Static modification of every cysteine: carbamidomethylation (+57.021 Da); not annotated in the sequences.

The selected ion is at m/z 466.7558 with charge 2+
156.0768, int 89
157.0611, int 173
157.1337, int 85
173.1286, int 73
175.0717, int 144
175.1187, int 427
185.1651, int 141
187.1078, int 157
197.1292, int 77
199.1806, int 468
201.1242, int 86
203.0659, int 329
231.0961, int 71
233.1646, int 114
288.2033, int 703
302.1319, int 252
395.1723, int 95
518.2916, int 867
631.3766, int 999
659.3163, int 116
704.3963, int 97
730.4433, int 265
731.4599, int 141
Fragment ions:
175.1187 y1
288.2033 y2
518.2916 y4
631.3766 y5
730.4433 y6
203.0659 b2
302.1319 b3
175.0717 a2
231.0961 internal TE
Sequences that fit:
1. SDVLTEIR [confident]
Chemical formula: C39H69N11O15
Bonds covered: 5 of 7
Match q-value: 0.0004
Source protein: Ion transport domain-containing protein (THAPSDRAFT_23036, B8C5D9)
Stretches of unproven order: S1-D2, T5-E6

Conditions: Experimental condition: organism: Thalassiosira pseudonana; strain: CCMP1335; material: whole cells; treatment: cobalt added (no zinc); time: log phase; medium: EDTA-buffered trace metal seawater medium. Protease for the digest: trypsin. MS/MS acquired on Q Exactive.